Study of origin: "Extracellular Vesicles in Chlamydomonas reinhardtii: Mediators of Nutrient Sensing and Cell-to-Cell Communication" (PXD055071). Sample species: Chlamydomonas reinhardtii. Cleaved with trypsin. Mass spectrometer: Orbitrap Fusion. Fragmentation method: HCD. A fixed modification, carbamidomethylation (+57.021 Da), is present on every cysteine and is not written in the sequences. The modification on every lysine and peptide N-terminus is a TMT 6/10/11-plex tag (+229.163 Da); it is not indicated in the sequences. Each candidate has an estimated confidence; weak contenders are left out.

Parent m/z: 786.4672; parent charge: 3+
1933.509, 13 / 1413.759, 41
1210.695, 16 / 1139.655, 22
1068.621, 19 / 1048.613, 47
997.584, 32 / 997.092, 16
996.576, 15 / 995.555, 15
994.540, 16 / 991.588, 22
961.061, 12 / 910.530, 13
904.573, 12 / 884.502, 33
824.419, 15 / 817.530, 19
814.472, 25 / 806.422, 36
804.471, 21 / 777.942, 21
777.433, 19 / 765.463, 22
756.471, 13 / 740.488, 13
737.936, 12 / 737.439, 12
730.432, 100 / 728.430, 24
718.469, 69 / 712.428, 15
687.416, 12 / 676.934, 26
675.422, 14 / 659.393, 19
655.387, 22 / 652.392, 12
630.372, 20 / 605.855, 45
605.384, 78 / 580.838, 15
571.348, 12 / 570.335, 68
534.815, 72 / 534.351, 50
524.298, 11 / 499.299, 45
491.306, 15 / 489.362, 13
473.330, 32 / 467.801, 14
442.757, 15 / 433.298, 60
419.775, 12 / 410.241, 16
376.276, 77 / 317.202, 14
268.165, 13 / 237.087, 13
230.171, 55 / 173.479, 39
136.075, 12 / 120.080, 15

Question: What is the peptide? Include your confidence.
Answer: ASVATAPGLAAAVGSSVLATGK (secure)

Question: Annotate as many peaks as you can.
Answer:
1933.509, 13 n/a / 1413.759, 41 n/a
1210.695, 16 b12 / 1139.655, 22 b11
1068.621, 19 b10 / 1048.613, 47 y9
997.584, 32 b9 / 997.092, 16 n/a
996.576, 15 n/a / 995.555, 15 n/a
994.540, 16 n/a / 991.588, 22 y8
961.061, 12 n/a / 910.530, 13 n/a
904.573, 12 y7 / 884.502, 33 b8
824.419, 15 n/a / 817.530, 19 y6
814.472, 25 y16²⁺ / 806.422, 36 n/a
804.471, 21 n/a / 777.942, 21 n/a
777.433, 19 n/a / 765.463, 22 n/a
756.471, 13 n/a / 740.488, 13 n/a
737.936, 12 y14²⁺ iso1 / 737.439, 12 y14²⁺
730.432, 100 b6 / 728.430, 24 y14-H2O²⁺
718.469, 69 y5 / 712.428, 15 b6-H2O
687.416, 12 n/a / 676.934, 26 n/a
675.422, 14 n/a / 659.393, 19 b5
655.387, 22 n/a / 652.392, 12 n/a
630.372, 20 n/a / 605.855, 45 n/a
605.384, 78 y4 / 580.838, 15 n/a
571.348, 12 n/a / 570.335, 68 n/a
534.815, 72 n/a / 534.351, 50 y3
524.298, 11 n/a / 499.299, 45 n/a
491.306, 15 n/a / 489.362, 13 n/a
473.330, 32 n/a / 467.801, 14 n/a
442.757, 15 n/a / 433.298, 60 y2
419.775, 12 n/a / 410.241, 16 internal PGLAA
376.276, 77 y1 / 317.202, 14 n/a
268.165, 13 internal PGL / 237.087, 13 n/a
230.171, 55 tag ion / 173.479, 39 n/a
136.075, 12 n/a / 120.080, 15 n/a

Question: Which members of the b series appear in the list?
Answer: b5, b6, b8, b9, b10, b11 and b12.

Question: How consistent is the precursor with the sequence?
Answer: Calculated m/z: 786.4650; error: +2.8 ppm.

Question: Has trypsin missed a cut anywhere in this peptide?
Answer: None present.

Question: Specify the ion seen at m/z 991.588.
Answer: You are looking at y8 at m/z 991.588, which corresponds to the last 8 residues (SSVLATGK), charge 1+.